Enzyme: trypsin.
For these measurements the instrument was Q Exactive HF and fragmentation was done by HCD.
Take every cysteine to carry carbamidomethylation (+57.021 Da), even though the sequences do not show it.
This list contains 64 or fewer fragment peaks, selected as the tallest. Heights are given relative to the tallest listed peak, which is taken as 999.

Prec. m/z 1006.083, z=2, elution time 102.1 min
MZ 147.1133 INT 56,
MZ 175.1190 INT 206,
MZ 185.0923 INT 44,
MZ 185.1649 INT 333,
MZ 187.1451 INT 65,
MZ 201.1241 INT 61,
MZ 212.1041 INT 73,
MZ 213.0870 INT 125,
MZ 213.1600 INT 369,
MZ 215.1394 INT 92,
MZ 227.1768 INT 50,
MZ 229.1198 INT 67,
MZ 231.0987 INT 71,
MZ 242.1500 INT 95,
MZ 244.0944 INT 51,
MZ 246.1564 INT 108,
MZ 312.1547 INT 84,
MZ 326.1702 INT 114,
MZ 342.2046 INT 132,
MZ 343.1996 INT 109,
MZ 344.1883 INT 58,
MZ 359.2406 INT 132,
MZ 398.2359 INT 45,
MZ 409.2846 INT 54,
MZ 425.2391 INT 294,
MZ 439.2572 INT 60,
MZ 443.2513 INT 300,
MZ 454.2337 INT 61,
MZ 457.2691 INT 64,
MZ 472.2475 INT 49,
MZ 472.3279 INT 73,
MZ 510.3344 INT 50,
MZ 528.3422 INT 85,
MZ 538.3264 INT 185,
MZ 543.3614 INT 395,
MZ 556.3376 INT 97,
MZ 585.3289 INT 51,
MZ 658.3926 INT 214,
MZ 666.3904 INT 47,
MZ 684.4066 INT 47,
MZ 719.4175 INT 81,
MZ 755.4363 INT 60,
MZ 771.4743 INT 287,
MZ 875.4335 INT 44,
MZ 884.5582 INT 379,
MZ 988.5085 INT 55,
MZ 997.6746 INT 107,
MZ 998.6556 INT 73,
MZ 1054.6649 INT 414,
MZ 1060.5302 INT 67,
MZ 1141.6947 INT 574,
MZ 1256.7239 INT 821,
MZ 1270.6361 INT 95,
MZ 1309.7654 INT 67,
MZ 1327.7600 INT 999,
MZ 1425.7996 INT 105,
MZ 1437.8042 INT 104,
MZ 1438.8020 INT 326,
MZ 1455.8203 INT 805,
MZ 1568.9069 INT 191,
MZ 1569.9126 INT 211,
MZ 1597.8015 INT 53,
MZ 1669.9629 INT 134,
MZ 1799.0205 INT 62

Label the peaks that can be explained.
175.1190 -> y1 | 246.1564 -> y2 | 359.2406 -> y3 | 472.3279 -> y4 | 543.3614 -> y5 | 658.3926 -> y6 | 771.4743 -> y7 | 884.5582 -> y8 | 1054.6649 -> y10 | 1141.6947 -> y11 | 1256.7239 -> y12 | 1327.7600 -> y13 | 1455.8203 -> y14 | 1568.9069 -> y15 | 1669.9629 -> y16 | 213.1600 -> b2 | 342.2046 -> b3 | 443.2513 -> b4 | 556.3376 -> b5 | 755.4363 -> b7 | 1437.8042 -> y14-H2O | 1438.8020 -> y14-NH3 | 425.2391 -> b4-H2O | 538.3264 -> b5-H2O | 666.3904 -> b6-H2O | 185.1649 -> a2 | 528.3422 -> a5 | 187.1451 -> int(TL-CO) | 201.1241 -> int(VE-CO) | 213.0870 -> int(ET-H2O) | 215.1394 -> int(TL) | 227.1768 -> int(LL) | 229.1198 -> int(VE) | 231.0987 -> int(ET) | 242.1500 -> int(LQ) | 343.1996 -> int(TLQ) | 1569.9126 -> y15 13C

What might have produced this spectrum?
LVETLQADSGLLLDALLAR, 99%

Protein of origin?
Nucleolar protein 3 (NOL3, O60936), residues 19 to 37.